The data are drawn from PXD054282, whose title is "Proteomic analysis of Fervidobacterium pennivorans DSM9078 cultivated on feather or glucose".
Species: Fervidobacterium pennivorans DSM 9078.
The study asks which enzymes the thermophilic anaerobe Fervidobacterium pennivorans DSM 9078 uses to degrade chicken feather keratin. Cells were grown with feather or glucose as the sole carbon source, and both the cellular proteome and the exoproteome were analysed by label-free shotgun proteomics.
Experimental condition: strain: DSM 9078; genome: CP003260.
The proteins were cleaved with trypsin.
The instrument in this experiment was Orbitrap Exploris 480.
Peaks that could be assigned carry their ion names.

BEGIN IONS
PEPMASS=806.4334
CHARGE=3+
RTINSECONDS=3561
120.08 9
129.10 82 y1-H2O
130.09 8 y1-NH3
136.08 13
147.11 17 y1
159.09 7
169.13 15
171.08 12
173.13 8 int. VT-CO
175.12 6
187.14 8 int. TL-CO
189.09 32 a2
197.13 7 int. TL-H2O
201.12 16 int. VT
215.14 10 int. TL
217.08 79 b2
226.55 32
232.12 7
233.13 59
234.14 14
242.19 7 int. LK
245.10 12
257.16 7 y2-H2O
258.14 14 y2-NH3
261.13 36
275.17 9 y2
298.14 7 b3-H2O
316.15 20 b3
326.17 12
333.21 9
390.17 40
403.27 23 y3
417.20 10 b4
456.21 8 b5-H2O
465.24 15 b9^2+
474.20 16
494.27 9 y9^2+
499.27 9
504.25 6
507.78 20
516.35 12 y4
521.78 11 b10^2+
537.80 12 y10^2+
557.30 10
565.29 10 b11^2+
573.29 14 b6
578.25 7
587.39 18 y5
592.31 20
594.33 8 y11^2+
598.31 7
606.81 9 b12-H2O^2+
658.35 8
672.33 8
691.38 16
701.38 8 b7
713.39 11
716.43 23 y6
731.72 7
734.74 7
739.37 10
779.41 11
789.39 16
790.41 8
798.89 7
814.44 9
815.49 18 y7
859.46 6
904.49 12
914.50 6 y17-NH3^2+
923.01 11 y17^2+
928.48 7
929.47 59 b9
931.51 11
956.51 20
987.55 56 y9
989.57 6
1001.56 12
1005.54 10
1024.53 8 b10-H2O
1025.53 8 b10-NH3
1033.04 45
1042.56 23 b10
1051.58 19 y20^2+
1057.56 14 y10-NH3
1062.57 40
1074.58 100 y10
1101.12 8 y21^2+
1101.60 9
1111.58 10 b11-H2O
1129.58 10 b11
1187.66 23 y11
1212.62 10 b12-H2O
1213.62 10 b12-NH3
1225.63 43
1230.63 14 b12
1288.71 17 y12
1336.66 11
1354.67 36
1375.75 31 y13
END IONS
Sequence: SEVTGVKNNISTLSGDVEALKQK
Conf.: almost certain, 99%
Alternative assignments: none found
Explained intensity: 56% | Bond coverage: 18 of 22 | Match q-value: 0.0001 | Organism: Fervidobacterium pennivorans | Observed mass: 2416.278 Da | Order not fixed by the main ion series: S1-E2, G5-V6, G15-D16